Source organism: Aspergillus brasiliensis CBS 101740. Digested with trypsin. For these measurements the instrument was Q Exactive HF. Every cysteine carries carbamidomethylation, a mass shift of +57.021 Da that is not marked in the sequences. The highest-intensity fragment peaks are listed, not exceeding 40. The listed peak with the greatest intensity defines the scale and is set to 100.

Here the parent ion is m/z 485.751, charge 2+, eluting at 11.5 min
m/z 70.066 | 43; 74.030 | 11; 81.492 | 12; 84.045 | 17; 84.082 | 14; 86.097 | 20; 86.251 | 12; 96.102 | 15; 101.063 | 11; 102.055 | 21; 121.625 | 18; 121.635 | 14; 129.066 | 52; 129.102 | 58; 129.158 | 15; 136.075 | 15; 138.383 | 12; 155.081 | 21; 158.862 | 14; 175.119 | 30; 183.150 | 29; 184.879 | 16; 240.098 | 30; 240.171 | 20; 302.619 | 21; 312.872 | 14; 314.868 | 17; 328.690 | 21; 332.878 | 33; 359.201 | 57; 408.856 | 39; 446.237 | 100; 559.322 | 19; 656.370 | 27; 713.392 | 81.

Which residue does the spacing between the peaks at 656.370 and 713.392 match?
Difference 57.022, in line with glycine (G) (residue mass 57.021).

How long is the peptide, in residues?
Its length is 9 residues.

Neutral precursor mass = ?
The value is 969.487 Da, the product of (m/z − 1.00728) and 2.

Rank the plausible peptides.
- EQGPISPSR (confidence 99%)

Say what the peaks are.
immonium P: 70.066
immonium E-H2O: 84.045
immonium L/I: 86.097
a1: 102.055
internal GP: 155.081
y1: 175.119
b2-H2O: 240.098
y6 2+: 328.690
y3: 359.201
y4: 446.237
y5: 559.322
y6: 656.370
y7: 713.392